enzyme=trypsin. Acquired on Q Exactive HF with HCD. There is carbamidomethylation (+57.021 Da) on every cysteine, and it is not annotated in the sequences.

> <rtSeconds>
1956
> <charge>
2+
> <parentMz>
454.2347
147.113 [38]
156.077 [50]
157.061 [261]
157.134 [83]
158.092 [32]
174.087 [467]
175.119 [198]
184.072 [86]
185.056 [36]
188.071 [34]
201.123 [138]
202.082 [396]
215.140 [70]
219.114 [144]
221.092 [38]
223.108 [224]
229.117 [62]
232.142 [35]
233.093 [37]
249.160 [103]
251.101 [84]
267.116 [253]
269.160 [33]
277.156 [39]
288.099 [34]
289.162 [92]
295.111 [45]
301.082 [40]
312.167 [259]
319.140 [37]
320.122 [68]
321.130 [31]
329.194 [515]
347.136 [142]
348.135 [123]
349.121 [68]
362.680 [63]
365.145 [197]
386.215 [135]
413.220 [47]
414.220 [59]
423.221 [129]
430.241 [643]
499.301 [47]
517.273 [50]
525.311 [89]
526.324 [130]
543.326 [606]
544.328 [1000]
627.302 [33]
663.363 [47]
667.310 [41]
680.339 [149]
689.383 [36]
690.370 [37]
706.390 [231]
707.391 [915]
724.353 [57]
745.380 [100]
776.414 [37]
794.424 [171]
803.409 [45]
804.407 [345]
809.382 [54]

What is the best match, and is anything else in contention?
NSYLTPGR [firm]

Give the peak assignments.
430.241 y4 | 543.326 y5 | 329.194 y3 | 174.087 a2 | 202.082 b2 | 312.167 y3-NH3 | 706.390 y6 | 223.108 int. SY-CO | 175.119 y1 | 365.145 b3 | 347.136 b3-H2O | 249.160 int. YL-CO | 525.311 y5-H2O | 184.072 b2-H2O | 251.101 int. SY | 215.140 int. LT | 277.156 int. YL | 233.093 int. SY-H2O | 185.056 b2-NH3 | 232.142 y2 | 158.092 y1-NH3

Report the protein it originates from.
Protein CTLA-2-alpha (Ctla2a, P12399), residues 126 to 133 (not unique: other genes encoding it, 2).